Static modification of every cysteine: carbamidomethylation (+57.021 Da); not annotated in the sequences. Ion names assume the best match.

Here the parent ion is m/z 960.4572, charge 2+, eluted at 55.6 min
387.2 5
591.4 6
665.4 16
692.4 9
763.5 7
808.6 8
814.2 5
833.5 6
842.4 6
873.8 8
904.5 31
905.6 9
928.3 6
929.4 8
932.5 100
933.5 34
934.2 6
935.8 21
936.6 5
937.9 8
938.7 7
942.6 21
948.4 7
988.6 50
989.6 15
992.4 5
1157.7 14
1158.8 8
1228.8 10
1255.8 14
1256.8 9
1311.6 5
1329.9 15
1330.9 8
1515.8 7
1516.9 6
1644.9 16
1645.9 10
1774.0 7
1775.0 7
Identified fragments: 591.4 -> y4, 692.4 -> y5 +T, 763.5 -> y6 +A, 988.6 -> y8 +PQ, 1255.8 -> y11 +PAV, 808.6 -> y14++ +FGR, 665.4 -> b5, 833.5 -> b7 +PA, 932.5 -> b8 +V, 1157.7 -> b10 +PQ, 1228.8 -> b11 +A, 1329.9 -> b12 +T, 1515.8 -> b13 +W, 1644.9 -> b14 +E, 1774.0 -> b15 +E, 387.2 -> y3-H2O, 1311.6 -> b12-H2O, 904.5 -> a8, 933.5 -> b8 13C, 989.6 -> y8 13C, 1256.8 -> y11 13C, 1330.9 -> b12 13C, 1516.9 -> b13 13C, 1645.9 -> b14 13C, 1775.0 -> b15 13C
Peptide candidates:
#1 (ac)-MMFGRPAVPQATWEEK (prob. 0.99)
Mods: acetylation on the N-terminus; Chemical formula: C86H130N22O24S2; Monoisotopic mass: 1918.9070 Da; Share of listed intensity explained: 76%; From protein: Archaic translocase of outer membrane 11 kDa subunit (Tb10.26.1020, Q389N6); Protein positions: 1-16; Precursor neutral mass: 1918.900 Da

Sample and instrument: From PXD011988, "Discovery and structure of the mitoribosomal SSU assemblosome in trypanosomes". Sample: Trypanosoma brucei brucei TREU927. Recorded for this sample: strain: TREU927; material: affinity-purified mitoribosomal small subunit assembly intermediate. Proteolysis: trypsin. The experiment used LTQ Orbitrap Elite as its mass spectrometer. Expect fragment mass errors of up to 0.5 m/z.